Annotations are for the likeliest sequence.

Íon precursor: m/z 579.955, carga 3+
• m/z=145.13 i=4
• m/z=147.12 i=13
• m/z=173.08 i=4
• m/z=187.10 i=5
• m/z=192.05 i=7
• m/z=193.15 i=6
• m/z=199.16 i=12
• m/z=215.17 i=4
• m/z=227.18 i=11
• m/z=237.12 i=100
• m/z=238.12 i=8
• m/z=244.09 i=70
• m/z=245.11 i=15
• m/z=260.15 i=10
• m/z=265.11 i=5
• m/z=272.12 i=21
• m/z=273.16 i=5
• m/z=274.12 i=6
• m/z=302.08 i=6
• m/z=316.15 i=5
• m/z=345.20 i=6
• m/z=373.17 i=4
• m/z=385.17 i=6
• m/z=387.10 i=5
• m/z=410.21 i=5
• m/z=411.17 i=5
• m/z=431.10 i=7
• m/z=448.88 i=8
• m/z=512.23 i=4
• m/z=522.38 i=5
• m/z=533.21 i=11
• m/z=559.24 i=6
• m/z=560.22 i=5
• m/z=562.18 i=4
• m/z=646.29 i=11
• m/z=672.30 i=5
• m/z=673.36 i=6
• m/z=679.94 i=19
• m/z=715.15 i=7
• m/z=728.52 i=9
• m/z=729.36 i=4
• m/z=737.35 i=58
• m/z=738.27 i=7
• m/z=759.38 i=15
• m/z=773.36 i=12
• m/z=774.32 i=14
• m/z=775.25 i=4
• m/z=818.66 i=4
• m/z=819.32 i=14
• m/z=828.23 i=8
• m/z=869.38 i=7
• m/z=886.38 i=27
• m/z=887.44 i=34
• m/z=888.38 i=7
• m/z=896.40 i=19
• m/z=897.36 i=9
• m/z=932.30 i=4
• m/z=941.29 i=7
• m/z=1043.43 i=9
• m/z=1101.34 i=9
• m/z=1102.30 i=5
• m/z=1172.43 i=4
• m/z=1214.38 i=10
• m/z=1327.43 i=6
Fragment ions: {"147.12": "y1 +K", "260.15": "y2 +L", "373.17": "y3 +L", "187.10": "y3²⁺", "533.21": "y4 +C(cam)", "646.29": "y5 +L", "759.38": "y6 +L", "896.40": "y7 +H", "448.88": "y7²⁺", "1043.43": "y8 +F", "522.38": "y8²⁺", "1172.43": "y9 +E", "679.94": "y11²⁺ +GE", "737.35": "y12²⁺ +N(deam)", "819.32": "y13²⁺ +Y", "265.11": "b2 +TY", "728.52": "y12-H2O²⁺", "237.12": "a2", "897.36": "y7 iso1"}
Putative IDs:
1) TYN(deam)GEEFHLLC(cam)LLK | 99%
PTMs: deamidation on N3 and carbamidomethylation on C11
Molecular formula: C79H120N18O24S
Theoretical neutral mass: 1736.8444 Da
Share of listed intensity explained: 44%
Measured neutral mass: 1736.843 Da
Residues whose order the peaks leave open: G4-E5

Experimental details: Material from Plasmodium berghei anka was analysed. Expect fragment mass errors of up to 0.5 m/z.